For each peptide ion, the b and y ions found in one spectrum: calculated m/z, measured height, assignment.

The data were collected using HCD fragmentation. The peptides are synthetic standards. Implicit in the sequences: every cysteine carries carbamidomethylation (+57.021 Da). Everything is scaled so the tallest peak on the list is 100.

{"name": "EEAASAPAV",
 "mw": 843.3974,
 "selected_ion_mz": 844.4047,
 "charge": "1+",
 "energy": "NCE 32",
 "masses": [189.123, 259.092, 286.176, 330.130, 357.213, 401.167, 488.199, 559.236],
 "heights": [6, 18, 100, 26, 16, 9, 9, 6],
 "ion": ["y2", "b2", "y3", "b3", "y4", "b4", "b5", "b6"]}

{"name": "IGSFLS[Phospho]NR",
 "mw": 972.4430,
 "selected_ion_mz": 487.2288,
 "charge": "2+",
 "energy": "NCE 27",
 "masses": [171.113, 175.119, 258.145, 289.162, 358.660, 402.176, 405.213, 456.160, 569.244, 716.313, 803.345, 860.366],
 "heights": [67, 14, 26, 20, 10, 8, 8, 26, 18, 18, 37, 100],
 "ion": ["b2", "y1", "b3", "y2", "y5^2+", "y6^2+", "b4", "y3", "y4", "y5", "y6", "y7"]}

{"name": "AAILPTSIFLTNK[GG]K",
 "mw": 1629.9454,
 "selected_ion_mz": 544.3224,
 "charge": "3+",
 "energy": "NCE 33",
 "masses": [143.081, 147.113, 256.166, 369.250, 389.251, 432.751, 503.294, 583.332, 604.341, 631.859, 654.382, 688.401, 717.425, 767.466, 864.494, 914.535, 977.578, 1064.610, 1165.658, 1262.710],
 "heights": [21, 24, 84, 15, 25, 5, 28, 4, 91, 89, 13, 32, 60, 13, 100, 4, 13, 19, 15, 9],
 "ion": ["b2", "y1", "b3", "b4", "y2", "y6^2+", "y3", "y9^2+", "y4", "y10^2+", "b7", "y11^2+", "y5", "b8", "y6", "b9", "y7", "y8", "y9", "y10"]}

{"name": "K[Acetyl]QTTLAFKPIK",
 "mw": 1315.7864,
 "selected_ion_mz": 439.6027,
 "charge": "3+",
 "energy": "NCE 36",
 "masses": [147.113, 260.197, 299.171, 357.250, 400.219, 485.345, 501.267, 632.413, 703.450, 816.534, 917.582],
 "heights": [42, 11, 40, 100, 14, 23, 5, 21, 31, 5, 3],
 "ion": ["y1", "y2", "b2", "y3", "b3", "y4", "b4", "y5", "y6", "y7", "y8"]}